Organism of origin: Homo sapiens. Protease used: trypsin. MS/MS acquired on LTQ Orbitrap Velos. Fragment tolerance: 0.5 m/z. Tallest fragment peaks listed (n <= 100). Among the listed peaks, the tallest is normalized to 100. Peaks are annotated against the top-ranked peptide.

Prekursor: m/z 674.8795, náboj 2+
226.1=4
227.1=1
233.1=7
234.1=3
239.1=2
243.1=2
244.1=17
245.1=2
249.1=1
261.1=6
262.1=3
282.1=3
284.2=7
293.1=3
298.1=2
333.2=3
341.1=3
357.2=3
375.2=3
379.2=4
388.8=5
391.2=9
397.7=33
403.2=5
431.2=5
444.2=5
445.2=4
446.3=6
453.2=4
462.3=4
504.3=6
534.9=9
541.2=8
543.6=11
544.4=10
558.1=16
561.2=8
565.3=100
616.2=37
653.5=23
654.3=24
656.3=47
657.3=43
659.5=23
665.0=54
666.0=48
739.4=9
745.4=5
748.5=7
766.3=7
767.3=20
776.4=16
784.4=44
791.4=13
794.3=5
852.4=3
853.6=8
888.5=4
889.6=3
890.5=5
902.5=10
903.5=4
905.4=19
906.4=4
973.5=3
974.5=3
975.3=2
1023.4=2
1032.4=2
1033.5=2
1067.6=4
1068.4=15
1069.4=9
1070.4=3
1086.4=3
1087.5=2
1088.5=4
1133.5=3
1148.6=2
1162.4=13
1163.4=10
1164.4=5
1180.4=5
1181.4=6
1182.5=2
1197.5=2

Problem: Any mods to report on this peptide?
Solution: Yes, this peptide has a heavy SILAC label on R12.

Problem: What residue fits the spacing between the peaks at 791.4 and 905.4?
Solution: Spacing 114.0 -> asparagine (N), residue mass 114.0.

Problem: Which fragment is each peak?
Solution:
282.1	y2
565.3	y5
791.4	y7
905.4	y8
453.2	y8^2
1148.6	y10
444.2	b4
558.1	b5
784.4	b7
1067.6	b10
888.5	y8-17
298.1	b3-18
541.2	b5-17
654.3	b6-17
766.3	b7-18
767.3	b7-17
906.4	y8 iso1

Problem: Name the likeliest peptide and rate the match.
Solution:
  ISDQNIIPSVTR[Label:13C(6)] | very high

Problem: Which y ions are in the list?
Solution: y2, y5, y7, y8 and y10.

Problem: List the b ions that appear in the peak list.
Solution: b4, b5, b7 and b10.

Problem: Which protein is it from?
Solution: GRB10-interacting GYF protein 2 (GIGYF2, Q6Y7W6), residues 670 to 681.